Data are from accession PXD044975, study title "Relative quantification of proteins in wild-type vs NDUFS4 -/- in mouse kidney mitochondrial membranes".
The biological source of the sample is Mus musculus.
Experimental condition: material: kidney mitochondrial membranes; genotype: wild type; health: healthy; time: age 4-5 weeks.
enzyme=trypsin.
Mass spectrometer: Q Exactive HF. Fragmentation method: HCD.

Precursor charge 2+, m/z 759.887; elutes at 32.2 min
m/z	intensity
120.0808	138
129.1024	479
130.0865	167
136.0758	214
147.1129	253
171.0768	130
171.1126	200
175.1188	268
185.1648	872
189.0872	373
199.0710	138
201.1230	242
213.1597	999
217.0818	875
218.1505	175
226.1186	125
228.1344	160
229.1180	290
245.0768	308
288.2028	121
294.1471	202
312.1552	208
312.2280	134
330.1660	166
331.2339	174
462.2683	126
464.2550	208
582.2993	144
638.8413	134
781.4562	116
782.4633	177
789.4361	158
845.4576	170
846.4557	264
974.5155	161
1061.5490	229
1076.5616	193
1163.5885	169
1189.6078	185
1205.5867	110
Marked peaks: 129.1024 [y1-H2O], 130.0865 [y1-NH3], 147.1129 [y1], 189.0872 [a2], 199.0710 [b2-H2O], 201.1230 [y2-NH3], 217.0818 [b2], 218.1505 [y2], 312.1552 [b3-H2O], 330.1660 [b3], 331.2339 [y3], 974.5155 [y9], 1061.5490 [y10], 1189.6078 [y12]
Putative peptide: SELGASSENVDVIAK [firm, 99%]
Theoretical neutral mass: 1517.7573 Da
Matched intensity: 38%
Organism: Mus musculus
Neutral mass: 1517.759 Da
Order not shown by the fragments: S1-E2, G4-A5, S7-V12